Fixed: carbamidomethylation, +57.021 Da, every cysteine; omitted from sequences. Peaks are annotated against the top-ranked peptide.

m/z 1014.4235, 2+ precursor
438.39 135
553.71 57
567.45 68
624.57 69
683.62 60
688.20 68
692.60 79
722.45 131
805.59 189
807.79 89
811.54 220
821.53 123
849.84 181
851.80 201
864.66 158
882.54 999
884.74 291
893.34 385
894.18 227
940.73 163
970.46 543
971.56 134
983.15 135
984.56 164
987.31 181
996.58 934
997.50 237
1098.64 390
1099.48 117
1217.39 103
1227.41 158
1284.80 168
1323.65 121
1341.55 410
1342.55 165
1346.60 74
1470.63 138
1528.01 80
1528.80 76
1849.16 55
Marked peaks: 438.39 -> y(4), 811.54 -> y(7), 821.53 -> y(17)++, 849.84 -> y(18)++, 884.74 -> y(19)-H2O++, 893.34 -> y(19)++, 940.73 -> y(8), 987.31 -> b(12), 1098.64 -> y(10), 1099.48 -> y(10) isotope, 1217.39 -> b(14), 1227.41 -> y(11), 1284.80 -> y(12), 1323.65 -> y(13)-H2O, 1341.55 -> y(13), 1342.55 -> y(13) isotope, 1346.60 -> b(15), 1470.63 -> y(14), 1528.01 -> y(15)
Call: LESGGGGEGGEGTEEEDGAER(+6.02)
Posterior probability: 99%
Alternative assignments: none close
Mods: a heavy SILAC label on R21 | Chemical formula: C71[13C]6H120N24O40 | Monoisotopic mass: 2026.8295 Da | Precursor error: +1.5 ppm | Explained intensity: 44% | Backbone bonds with an ion: 14 of 20 | Protein: Protein arginine N-methyltransferase 6 (PRMT6, Q96LA8) | Position in protein: 9-29 | Taxon: Homo sapiens | Residues the ladder does not order: L1-E2, E16-D17, G18-R21

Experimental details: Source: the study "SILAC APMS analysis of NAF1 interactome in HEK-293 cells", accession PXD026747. The sample under study is from Homo sapiens. Conditions of this sample: strain: Flp-In T-REx 293; material: cells; time: 3 h induction. Proteins were digested with trypsin. MS used: LTQ Orbitrap Elite. Expect fragment mass errors of up to 0.5 m/z.